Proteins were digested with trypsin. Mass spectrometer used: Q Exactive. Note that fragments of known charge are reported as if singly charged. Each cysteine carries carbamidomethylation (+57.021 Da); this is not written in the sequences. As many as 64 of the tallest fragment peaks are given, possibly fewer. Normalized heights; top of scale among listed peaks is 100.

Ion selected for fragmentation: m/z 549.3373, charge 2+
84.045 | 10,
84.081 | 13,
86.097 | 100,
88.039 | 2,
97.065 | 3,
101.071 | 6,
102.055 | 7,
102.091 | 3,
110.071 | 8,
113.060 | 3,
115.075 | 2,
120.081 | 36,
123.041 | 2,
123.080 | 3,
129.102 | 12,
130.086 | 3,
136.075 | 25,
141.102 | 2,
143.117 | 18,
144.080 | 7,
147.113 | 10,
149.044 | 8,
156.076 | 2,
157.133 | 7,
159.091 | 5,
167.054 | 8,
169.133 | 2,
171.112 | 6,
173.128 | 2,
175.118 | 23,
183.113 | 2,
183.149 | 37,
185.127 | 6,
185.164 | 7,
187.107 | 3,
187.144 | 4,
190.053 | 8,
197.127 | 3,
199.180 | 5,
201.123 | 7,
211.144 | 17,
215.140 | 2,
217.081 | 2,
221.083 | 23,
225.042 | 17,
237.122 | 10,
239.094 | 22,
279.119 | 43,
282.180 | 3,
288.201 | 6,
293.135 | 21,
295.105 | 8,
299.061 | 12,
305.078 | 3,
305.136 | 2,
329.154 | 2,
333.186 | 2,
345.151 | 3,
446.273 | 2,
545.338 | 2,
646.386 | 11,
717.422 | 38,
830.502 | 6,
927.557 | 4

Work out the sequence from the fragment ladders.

The precursor ion (m/z 549.3373, charge 2+) has a neutral mass of 1096.660 Da.

We read the y series from the C-terminus, starting from water plus a proton (19.018):
y1 175.118: +156.100 = R
y3 333.186: +158.068 = a gap that may be A + S, or G + T (this step gives no order)
y4 446.273: +113.087 = L/I
y5 545.338: +99.065 = V
y6 646.386: +101.048 = T
y7 717.422: +71.036 = A
y8 830.502: +113.080 = L/I
y9 927.557: +97.055 = P
Intact peptide (MH+) less the final y ion: 170.11 = a gap that may be A + V, or G + L/I (this step gives no order)

Partial sequence: (170.11 Da)PLATVL(158.068 Da)R. Leu and Ile weigh the same, so both are written L.

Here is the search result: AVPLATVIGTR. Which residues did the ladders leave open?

- AV: calculated 170.106, observed 170.11
- GT: calculated 158.069, observed 158.068
Whole peptide: calculated 1096.660 Da, measured 1096.660.

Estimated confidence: 99%
Fragment matches: y1 at 175.118 | y3 at 333.186 | y4 at 446.273 | y5 at 545.338 | y6 at 646.386 | y7 at 717.422 | y8 at 830.502 | y9 at 927.557 | b2 at 171.112 | a2 at 143.117 | int. PLA at 282.180 | imm L/I at 86.097